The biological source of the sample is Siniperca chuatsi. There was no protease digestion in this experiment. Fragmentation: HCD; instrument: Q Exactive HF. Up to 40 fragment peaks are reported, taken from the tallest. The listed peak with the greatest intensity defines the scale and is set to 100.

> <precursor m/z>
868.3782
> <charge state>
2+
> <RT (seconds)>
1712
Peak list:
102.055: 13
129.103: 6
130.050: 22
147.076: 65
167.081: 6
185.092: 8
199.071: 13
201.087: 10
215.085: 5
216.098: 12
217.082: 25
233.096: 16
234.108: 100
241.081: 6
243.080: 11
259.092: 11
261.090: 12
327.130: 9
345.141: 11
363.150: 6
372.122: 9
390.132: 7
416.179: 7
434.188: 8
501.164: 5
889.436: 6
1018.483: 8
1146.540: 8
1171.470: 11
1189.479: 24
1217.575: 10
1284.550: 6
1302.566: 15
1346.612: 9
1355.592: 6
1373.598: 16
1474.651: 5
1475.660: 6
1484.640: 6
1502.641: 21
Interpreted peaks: y1 at 147.076 | y2 at 234.108 | y3 at 363.150 | y4 at 434.188 | y8 at 889.436 | y9 at 1018.483 | y10 at 1146.540 | y11 at 1217.575 | y12 at 1346.612 | y13 at 1475.660 | b2 at 261.090 | b3 at 390.132 | b10 at 1189.479 | b11 at 1302.566 | b12 at 1373.598 | b13 at 1502.641 | y1-NH3 at 130.050 | y2-H2O at 216.098 | y2-NH3 at 217.082 | y3-H2O at 345.141 | y4-H2O at 416.179 | b2-H2O at 243.080 | b3-H2O at 372.122 | b4-H2O at 501.164 | b10-H2O at 1171.470 | b11-H2O at 1284.550 | b12-H2O at 1355.592 | b13-H2O at 1484.640 | a1 at 102.055 | a2 at 233.096 | a13 at 1474.651 | internal-EA at 201.087 | internal-EE-H2O at 241.081 | internal-EE at 259.092
Candidate sequences: {"EMEEAQERADIAESQ": 0.99}
Precursor error: +3.0 ppm
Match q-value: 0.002
Order taken from the database: E1-M2, R8-D10